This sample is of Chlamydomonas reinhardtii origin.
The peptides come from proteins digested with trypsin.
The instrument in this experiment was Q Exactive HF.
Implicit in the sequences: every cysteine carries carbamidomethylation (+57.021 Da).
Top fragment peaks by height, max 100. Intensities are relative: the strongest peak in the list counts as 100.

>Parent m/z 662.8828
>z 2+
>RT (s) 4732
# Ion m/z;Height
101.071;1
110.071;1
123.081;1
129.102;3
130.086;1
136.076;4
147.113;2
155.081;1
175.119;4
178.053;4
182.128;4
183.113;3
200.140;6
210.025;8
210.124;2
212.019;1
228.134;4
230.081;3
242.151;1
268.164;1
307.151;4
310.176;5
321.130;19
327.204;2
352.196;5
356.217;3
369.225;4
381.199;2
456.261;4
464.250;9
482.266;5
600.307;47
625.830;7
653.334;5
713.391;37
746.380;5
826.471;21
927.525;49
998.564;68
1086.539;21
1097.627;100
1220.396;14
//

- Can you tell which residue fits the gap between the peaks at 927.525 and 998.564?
  The gap equals 71.039 and corresponds to alanine (A), which has a residue mass of 71.037.

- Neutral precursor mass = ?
  (m/z − 1.00728) × 2 = 1323.751 Da.

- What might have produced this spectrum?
  - QVVATLLGSSPPR, probability 0.99

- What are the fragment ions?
  175.119 is y(1) | 369.225 is y(3) | 456.261 is y(4) | 600.307 is y(6) | 713.391 is y(7) | 826.471 is y(8) | 927.525 is y(9) | 998.564 is y(10) | 1097.627 is y(11) | 228.134 is b(2) | 327.204 is b(3) | 352.196 is y(3)-NH3 | 210.124 is b(2)-H2O | 310.176 is b(3)-NH3 | 482.266 is b(5)-NH3 | 101.071 is a(1) | 200.140 is a(2)

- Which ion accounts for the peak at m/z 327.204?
  The m/z 327.204 peak is b(3), meaning the first 3 residues (QVV), charge 1+.

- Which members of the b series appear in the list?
  b2 and b3.

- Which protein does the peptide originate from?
  Oxidoreductase (CHLRE_12g559350v5, A0A2K3D5K8), residues 235 to 247.

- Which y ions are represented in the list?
  y1, y3, y4, y6, y7, y8, y9, y10 and y11.